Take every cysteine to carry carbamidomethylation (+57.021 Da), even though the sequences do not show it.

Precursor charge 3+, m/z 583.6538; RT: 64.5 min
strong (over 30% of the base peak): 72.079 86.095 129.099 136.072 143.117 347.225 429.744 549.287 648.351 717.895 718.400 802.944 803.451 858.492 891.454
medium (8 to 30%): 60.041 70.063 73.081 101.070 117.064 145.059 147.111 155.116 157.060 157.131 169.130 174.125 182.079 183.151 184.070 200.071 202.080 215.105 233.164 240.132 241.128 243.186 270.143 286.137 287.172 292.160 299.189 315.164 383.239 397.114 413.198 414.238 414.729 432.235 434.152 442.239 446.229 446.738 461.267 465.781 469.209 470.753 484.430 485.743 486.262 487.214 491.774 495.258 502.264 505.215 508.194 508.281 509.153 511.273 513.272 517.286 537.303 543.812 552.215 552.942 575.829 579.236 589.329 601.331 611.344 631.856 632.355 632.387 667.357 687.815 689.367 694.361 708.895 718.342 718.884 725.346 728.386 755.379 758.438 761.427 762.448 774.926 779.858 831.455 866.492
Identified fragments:
| m/z | ion |
|---|---|
| 147.111 | y1 |
| 347.225 | y3 |
| 549.287 | y5 |
| 648.351 | y6 |
| 761.427 | y7 |
| 858.492 | y8 |
| 429.744 | y8 2+ |
| 511.273 | y9 2+ |
| 631.856 | y11 2+ |
| 689.367 | y12 2+ |
| 717.895 | y13 2+ |
| 802.944 | y15 2+ |
| 831.455 | y16 2+ |
| 145.059 | b2 |
| 202.080 | b3 |
| 315.164 | b4 |
| 487.214 | b6 |
| 728.386 | b8 |
| 891.454 | b9 |
| 446.229 | b9 2+ |
| 502.264 | y9-H2O 2+ |
| 708.895 | y13-H2O 2+ |
| 184.070 | b3-H2O |
| 469.209 | b6-H2O |
| 485.743 | b10-H2O 2+ |
| 117.064 | a2 |
| 286.137 | int LGD |
| 70.063 | imm(P) |
| 72.079 | imm(V) |
| 86.095 | imm(L/I) |
| 136.072 | imm(Y) |
| 632.355 | y11 2+ M+1 |
| 718.400 | y13 2+ M+1 |
| 803.451 | y15 2+ M+1 |
Likeliest peptide: SGGLGDLKYPLVSDVTK 99%
Chemical formula: C78H129N19O26
Calculated mass: 1747.9356 Da
Mass error: +2.3 ppm
Share of listed intensity explained: 50%
Cleavages seen: 13 of 16
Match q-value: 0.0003
Protein match: thioredoxin-dependent peroxiredoxin (L484_018842, W9S0A5)
Location: 158-174

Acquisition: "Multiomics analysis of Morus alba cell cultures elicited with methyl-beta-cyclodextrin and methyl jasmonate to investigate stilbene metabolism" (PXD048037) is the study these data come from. Source species: Morus alba. Conditions of this sample: material: suspension culture cells; extract: total protein, phenol extraction, tryptic digest; treatment: control (unelicited); time: 72 h. For digestion, trypsin was used. The spectra come from 6550 iFunnel Q-TOF LC/MS, and fragmentation was by CID.